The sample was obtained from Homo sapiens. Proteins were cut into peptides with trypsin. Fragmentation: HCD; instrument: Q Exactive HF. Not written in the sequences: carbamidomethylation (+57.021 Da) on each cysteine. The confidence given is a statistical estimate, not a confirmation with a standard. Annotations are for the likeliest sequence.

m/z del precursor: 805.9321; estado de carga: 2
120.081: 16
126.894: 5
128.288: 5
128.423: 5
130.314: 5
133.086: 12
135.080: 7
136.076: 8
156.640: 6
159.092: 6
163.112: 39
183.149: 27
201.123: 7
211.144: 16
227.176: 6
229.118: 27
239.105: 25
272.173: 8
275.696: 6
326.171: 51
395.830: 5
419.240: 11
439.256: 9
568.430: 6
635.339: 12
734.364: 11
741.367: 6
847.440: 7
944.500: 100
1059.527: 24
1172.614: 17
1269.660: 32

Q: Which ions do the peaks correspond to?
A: 272.173: y2 | 419.240: y3 | 734.364: y5 | 847.440: y6 | 944.500: y7 | 1059.527: y8 | 1172.614: y9 | 1269.660: y10 | 635.339: y10^2+ | 229.118: b2 | 439.256: b4 | 201.123: a2 | 183.149: int. LP-CO | 211.144: int. LP | 326.171: int. DLP | 120.081: immonium F | 159.092: immonium W

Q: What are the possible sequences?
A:
* LDLPLDPLWEFPR (very high, 99%)

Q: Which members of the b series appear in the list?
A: b2 and b4.

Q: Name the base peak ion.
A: The peak at m/z 944.500 is assigned to y7, which represents the last 7 residues (PLWEFPR), charge 1+.